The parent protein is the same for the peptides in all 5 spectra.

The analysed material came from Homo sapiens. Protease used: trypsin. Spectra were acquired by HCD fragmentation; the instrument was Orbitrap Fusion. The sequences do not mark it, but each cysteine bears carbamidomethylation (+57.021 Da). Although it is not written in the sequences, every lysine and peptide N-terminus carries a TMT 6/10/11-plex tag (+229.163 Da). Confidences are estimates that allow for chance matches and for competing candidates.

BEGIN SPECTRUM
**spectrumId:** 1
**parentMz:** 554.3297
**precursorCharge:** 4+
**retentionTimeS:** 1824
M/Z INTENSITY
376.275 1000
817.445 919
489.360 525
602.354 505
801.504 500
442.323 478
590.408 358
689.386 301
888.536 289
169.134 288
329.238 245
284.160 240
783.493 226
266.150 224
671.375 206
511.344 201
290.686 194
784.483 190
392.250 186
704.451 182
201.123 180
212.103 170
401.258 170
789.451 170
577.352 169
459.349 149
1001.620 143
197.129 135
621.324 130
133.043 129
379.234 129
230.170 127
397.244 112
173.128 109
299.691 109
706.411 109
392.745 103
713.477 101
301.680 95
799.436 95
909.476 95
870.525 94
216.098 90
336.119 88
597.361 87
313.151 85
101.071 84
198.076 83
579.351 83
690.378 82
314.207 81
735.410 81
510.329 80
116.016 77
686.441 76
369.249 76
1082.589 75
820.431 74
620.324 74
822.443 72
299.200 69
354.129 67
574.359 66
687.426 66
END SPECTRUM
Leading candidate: VLCSQPVSILSPNTLK
How sure: secure, 99%
Alternative assignments: -
Fragment assignments:
376.275: y1
489.360: y2
590.408: y3
704.451: y4
801.504: y5
401.258: y5++
888.536: y6
1001.620: y7
329.238: b1
442.323: b2
602.354: b3
689.386: b4
817.445: b5
686.441: y4-H2O
687.426: y4-NH3
783.493: y5-H2O
784.483: y5-NH3
392.250: y5-H2O++
392.745: y5-NH3++
870.525: y6-H2O
671.375: b4-H2O
799.436: b5-H2O
1082.589: b8-H2O
574.359: a3
789.451: a5
169.134: int. PV-CO
173.128: int. SI-CO
197.129: int. PV
201.123: int. SI
212.103: int. PN
216.098: int. SQ
266.150: int. PVS-H2O
284.160: int. PVS
313.151: int. SQP
314.207: int. SIL
397.244: int. PVSI
510.329: int. PVSIL
597.361: int. PVSILS
101.071: imm. Q
133.043: imm. C(cam)
230.170: whole tag

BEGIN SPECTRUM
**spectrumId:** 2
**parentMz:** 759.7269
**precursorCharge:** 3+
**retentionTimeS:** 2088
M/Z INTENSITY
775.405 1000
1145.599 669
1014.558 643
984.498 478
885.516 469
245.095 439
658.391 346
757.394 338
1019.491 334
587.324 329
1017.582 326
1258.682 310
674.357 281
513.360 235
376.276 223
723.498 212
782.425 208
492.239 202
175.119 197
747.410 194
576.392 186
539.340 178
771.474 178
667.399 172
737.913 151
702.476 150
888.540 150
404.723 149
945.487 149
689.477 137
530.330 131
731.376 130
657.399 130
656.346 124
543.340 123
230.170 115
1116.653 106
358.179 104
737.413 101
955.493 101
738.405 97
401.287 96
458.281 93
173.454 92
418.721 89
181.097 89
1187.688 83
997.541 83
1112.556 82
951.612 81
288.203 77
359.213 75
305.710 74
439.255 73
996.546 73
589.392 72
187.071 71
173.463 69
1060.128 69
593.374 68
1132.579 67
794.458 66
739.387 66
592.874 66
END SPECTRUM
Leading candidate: EVESTPM[+15.9949]IMENIQELIR
How sure: secure, 99%
Alternative assignments: -
Fragment assignments:
175.119: y1
288.203: y2
401.287: y3
530.330: y4
658.391: y5
771.474: y6
885.516: y7
1014.558: y8
1145.599: y9
1258.682: y10
359.213: b1
458.281: b2
587.324: b3
674.357: b4
775.405: b5
1019.491: b7
1132.579: b8
996.546: y8-H2O
997.541: y8-NH3
656.346: b4-H2O
757.394: b5-H2O
955.493: b7-CH4SO
747.410: a5
245.095: int. PM[+15.9949]
358.179: int. PM[+15.9949]I
230.170: whole tag

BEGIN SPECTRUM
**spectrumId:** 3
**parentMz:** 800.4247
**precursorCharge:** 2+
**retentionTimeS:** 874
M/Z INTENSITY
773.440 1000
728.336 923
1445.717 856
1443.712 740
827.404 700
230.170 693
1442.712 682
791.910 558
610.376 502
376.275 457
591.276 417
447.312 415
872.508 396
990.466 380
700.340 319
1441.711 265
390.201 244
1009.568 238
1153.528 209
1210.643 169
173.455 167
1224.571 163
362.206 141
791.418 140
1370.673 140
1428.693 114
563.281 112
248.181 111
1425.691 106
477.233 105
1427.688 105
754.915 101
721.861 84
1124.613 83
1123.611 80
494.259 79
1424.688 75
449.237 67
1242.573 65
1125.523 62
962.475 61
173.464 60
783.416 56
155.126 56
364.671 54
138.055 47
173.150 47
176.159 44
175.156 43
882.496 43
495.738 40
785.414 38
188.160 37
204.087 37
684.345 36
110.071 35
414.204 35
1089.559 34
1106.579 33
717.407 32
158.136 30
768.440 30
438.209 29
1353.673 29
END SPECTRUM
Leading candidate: CSNHVYYAK
How sure: secure, 99%
Alternative assignments: -
Fragment assignments:
376.275: y1
447.312: y2
610.376: y3
773.440: y4
872.508: y5
1009.568: y6
1123.611: y7
1210.643: y8
390.201: b1
477.233: b2
591.276: b3
728.336: b4
364.671: b4++
827.404: b5
414.204: b5++
990.466: b6
495.738: b6++
1153.528: b7
1224.571: b8
1106.579: y7-NH3
362.206: a1
449.237: a2
563.281: a3
700.340: a4
962.475: a6
791.418: precursor-H2O++
791.910: precursor-NH3++
438.209: int. SNHV
110.071: imm. H
230.170: whole tag
1124.613: y7 M+1

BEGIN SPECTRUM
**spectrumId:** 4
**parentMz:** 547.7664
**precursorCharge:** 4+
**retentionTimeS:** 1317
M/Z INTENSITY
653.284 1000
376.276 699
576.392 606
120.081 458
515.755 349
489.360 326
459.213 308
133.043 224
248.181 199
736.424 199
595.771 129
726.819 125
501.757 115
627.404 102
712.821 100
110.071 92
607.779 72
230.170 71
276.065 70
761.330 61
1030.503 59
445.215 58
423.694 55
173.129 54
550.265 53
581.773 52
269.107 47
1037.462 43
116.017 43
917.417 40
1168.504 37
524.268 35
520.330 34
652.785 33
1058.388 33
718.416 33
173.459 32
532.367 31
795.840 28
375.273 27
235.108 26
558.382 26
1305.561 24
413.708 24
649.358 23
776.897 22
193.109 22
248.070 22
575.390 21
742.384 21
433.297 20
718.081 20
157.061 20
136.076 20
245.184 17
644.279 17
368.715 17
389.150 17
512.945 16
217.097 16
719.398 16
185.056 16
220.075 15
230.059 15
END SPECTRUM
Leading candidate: HMSTCALCDFCSLK
How sure: secure, 99%
Alternative assignments: -
Fragment assignments:
376.276: y1
489.360: y2
245.184: y2++
576.392: y3
736.424: y4
368.715: y4++
423.694: b5++
917.417: b6
459.213: b6++
1030.503: b7
515.755: b7++
595.771: b8++
1305.561: b9
653.284: b9++
726.819: b10++
558.382: y3-H2O
718.416: y4-H2O
719.398: y4-NH3
644.279: b9-H2O++
220.075: int. CS-CO
230.059: int. CS-H2O
248.070: int. CS
276.065: int. CD
389.150: int. LCD
110.071: imm. H
120.081: imm. F
133.043: imm. C(cam)
230.170: whole tag

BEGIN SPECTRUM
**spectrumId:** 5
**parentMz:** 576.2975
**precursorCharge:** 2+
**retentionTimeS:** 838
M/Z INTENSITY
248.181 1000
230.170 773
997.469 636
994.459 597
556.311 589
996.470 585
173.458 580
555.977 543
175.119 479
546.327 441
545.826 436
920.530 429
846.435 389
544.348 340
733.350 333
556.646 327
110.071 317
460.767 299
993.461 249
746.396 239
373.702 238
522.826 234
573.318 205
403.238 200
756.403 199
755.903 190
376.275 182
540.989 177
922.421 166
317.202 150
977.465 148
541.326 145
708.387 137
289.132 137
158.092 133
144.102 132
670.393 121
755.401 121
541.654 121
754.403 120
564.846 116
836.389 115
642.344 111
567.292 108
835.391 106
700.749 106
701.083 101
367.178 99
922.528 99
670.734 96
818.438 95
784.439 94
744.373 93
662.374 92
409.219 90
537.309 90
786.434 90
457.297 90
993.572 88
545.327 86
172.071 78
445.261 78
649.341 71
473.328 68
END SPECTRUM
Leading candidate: SQQCLMR
How sure: secure, 99%
Alternative assignments: -
Fragment assignments:
175.119: y1
835.391: y6
317.202: b1
445.261: b2
573.318: b3
733.350: b4
846.435: b5
158.092: y1-NH3
289.132: y2-NH3
545.327: a3
818.438: a5
567.292: precursor-H2O++
230.170: whole tag

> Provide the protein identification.
Acrosin-binding protein (ACRBP, Q8NEB7).

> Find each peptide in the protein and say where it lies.
CSNHVYYAK (111-119), VLCSQPVSILSPNTLK (121-136), EVESTPMIMENIQELIR (274-290), HMSTCALCDFCSLK (368-381), SQQCLMR (492-498).

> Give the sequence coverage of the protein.
The protein has 543 residues and they cover 63 of them (12%).